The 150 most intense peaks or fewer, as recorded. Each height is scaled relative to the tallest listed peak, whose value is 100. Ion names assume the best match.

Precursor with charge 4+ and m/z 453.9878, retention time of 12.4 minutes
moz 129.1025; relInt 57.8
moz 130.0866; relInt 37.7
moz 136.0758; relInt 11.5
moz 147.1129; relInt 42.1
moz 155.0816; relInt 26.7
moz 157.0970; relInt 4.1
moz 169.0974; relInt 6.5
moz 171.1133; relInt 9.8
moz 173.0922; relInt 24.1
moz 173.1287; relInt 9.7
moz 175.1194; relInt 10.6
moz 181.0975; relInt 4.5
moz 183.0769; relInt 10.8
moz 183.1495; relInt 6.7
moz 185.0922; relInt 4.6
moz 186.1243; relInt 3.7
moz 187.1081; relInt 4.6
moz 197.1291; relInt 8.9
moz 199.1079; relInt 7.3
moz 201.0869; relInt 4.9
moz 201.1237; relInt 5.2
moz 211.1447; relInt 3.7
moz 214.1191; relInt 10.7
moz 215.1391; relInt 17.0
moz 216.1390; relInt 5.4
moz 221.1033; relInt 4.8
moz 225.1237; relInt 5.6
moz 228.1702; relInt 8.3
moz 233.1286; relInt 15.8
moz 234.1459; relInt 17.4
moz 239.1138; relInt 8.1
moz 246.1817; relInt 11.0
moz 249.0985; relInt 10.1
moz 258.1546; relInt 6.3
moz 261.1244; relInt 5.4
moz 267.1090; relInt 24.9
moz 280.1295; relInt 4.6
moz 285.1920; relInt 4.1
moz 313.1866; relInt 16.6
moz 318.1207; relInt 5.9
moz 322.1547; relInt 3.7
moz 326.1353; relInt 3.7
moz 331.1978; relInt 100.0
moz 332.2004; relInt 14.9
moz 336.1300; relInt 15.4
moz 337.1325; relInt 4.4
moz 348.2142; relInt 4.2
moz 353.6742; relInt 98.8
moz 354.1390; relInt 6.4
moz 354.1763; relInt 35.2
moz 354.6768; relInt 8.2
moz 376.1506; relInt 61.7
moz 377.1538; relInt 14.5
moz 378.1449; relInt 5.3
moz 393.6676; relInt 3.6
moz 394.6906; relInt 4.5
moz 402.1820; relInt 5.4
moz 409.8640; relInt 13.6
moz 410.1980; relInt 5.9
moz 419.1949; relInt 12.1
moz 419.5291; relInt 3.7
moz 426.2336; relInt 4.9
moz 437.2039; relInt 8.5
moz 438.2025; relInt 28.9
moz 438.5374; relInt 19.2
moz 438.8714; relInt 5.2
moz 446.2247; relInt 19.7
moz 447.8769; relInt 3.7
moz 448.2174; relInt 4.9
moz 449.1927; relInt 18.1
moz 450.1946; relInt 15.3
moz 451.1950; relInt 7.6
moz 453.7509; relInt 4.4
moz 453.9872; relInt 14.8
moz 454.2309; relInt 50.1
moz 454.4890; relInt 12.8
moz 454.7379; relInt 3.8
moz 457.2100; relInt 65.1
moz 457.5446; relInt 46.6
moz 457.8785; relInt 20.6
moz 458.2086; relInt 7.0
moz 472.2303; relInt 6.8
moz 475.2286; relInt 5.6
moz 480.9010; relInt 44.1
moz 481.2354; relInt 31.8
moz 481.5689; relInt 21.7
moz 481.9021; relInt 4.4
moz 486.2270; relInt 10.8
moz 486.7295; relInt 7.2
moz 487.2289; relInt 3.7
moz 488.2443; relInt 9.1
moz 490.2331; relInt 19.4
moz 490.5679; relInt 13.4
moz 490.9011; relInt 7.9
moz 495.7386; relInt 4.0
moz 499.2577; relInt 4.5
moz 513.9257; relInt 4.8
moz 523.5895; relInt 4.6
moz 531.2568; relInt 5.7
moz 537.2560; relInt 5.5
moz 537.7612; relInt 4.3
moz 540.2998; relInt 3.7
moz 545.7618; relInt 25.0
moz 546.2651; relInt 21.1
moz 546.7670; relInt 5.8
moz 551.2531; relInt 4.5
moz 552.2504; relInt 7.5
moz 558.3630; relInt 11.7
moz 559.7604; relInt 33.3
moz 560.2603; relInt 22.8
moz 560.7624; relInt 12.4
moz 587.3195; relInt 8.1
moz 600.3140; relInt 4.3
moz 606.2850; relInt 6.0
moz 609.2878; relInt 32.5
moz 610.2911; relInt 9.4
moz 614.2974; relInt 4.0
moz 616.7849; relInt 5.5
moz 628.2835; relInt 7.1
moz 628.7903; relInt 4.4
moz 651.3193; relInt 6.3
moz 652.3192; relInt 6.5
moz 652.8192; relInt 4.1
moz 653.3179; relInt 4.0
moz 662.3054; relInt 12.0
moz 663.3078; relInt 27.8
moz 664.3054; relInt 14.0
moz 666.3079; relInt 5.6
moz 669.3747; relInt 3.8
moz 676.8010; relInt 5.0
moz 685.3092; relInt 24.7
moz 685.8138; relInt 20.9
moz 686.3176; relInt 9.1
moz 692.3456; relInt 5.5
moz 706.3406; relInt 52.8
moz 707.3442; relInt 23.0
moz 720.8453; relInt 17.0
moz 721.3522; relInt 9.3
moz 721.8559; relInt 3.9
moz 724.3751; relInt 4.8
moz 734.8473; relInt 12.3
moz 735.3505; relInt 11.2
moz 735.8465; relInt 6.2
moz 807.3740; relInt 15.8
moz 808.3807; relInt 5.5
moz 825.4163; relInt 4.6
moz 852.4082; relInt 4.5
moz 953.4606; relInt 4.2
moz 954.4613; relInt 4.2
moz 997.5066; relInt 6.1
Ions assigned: 147.1129 is y1+ +K | 246.1817 is y2+ +V | 173.1287 is y3++ +V | 558.3630 is y6+ +GGV | 348.2142 is y7++ +H | 267.1090 is b2+ +HE | 402.1820 is b6++ | 486.2270 is b8++ +PA | 559.7604 is b9++ +F | 419.1949 is b10+++ +H | 438.2025 is b11+++ +G | 685.3092 is b12++ +G | 457.2100 is b12+++ | 734.8473 is b13++ +V | 490.2331 is b13+++ | 129.1025 is y1-H2O+ | 130.0866 is y1-NH3+ | 228.1702 is y2-H2O+ | 249.0985 is b2-H2O+ | 378.1449 is b3-H2O+ | 393.6676 is b6-NH3++ | 551.2531 is b9-NH3++ | 676.8010 is b12-NH3++ | 239.1138 is a2+ | 453.9872 is parent++++ | 214.1191 is GGV internal | 313.1866 is GGVV internal | 537.2560 is ENHR internal | 419.5291 is b10+++ isotope | 438.5374 is b11+++ isotope | 438.8714 is b11+++ 2nd isotope | 457.5446 is b12+++ isotope | 457.8785 is b12+++ 2nd isotope | 458.2086 is b12+++ 3rd isotope | 486.7295 is b8++ isotope | 487.2289 is b8++ 2nd isotope | 490.5679 is b13+++ isotope | 490.9011 is b13+++ 2nd isotope | 560.2603 is b9++ isotope | 560.7624 is b9++ 2nd isotope | 685.8138 is b12++ isotope | 686.3176 is b12++ 2nd isotope | 735.3505 is b13++ isotope | 735.8465 is b13++ 2nd isotope
Matches:
1. HEENHRPAFHGGVVVK	0.99
Mods: none | Calculated monoisotopic mass: 1811.9179 Da | Precursor mass error: +2.3 ppm | Explained intensity: 35% | Bonds covered: 10 of 15 | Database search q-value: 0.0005 | Neutral mass: 1811.922 Da | Residues whose order the peaks leave open: H1-E2, E3-R6, P7-A8

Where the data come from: The proteins were cleaved with trypsin. MS/MS fragmentation: HCD.